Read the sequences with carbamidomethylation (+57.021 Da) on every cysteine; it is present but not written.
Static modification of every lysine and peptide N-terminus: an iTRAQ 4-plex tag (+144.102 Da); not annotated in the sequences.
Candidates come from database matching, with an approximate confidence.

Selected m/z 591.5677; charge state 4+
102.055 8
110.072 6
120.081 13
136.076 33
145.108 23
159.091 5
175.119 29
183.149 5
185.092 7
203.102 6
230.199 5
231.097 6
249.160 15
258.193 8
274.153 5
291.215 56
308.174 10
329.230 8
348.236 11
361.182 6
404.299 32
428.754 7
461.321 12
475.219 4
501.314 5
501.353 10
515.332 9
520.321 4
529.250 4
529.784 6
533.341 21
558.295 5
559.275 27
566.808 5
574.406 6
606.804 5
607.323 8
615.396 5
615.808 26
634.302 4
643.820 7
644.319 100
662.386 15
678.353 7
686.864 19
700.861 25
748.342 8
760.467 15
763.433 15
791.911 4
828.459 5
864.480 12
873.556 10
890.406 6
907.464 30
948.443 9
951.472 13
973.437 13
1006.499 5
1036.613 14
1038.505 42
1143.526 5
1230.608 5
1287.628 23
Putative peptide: IVDRIDSDGDGLVTTEELK
Confidence: almost certain, 99%
Modifications: only the fixed ones
Molecular formula: C95[13C]6H171N25[15N]2O37
Share of listed intensity explained: 49%
Backbone bonds with an ion: 13 of 18
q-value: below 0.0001
Protein: Reticulocalbin-1 (Rcn1, Q05186)
Location: 81-99
Observed mass: 2362.242 Da
Order not fixed by the main ion series: V2-D6, S7-D8
Peak annotations: 102.055 Imm-E, 145.108 intact tag, 185.092 int TT-H2O, 203.102 int TT, 230.199 a1, 231.097 int TE, 258.193 b1, 291.215 y1, 404.299 y2, 428.754 b6²⁺, 515.332 y3-H2O, 529.784 b8²⁺, 533.341 y3, 558.295 b9²⁺, 606.804 b10-H2O²⁺, 615.808 b10²⁺, 644.319 b11²⁺, 662.386 y4, 700.861 b12²⁺, 763.433 y5, 791.911 b14-H2O²⁺, 864.480 y6, 1230.608 b10, 1287.628 b11

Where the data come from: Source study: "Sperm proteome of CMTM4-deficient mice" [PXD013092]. Species sampled: Mus musculus. The enzyme used for digestion was trypsin. MS used: Q Exactive.